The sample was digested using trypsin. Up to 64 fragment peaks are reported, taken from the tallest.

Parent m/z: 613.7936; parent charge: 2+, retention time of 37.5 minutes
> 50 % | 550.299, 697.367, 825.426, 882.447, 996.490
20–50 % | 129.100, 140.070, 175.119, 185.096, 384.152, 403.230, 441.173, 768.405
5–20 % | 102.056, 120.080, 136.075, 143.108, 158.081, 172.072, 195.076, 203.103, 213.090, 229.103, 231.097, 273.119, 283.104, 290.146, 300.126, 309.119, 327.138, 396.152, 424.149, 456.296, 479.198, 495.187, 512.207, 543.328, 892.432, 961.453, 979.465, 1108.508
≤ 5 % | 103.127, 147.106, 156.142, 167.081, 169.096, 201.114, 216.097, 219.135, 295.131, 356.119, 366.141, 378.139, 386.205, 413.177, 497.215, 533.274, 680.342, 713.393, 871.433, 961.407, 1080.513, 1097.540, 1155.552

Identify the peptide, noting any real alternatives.
ETNGGAFFLDR (99%)

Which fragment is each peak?
y_5 697.367, y_8 882.447, y_9 996.490, y_4 550.299, y_7 825.426, y_6 768.405, y_1 175.119, y_3 403.230, b_4-18 384.152, b_5-18 441.173, b_2-18 213.090, y_9-17 979.465, Imm-F 120.080, a_2 203.103, a_1 102.056, y_2 290.146, internal NG 172.072, b_6-18 512.207, b_2 231.097, y_2-17 273.119, y_4-17 533.274, internal TN 216.097, y_3-17 386.205, y_5-17 680.342, y_10 1097.540, y_10-17 1080.513

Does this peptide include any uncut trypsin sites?
None present.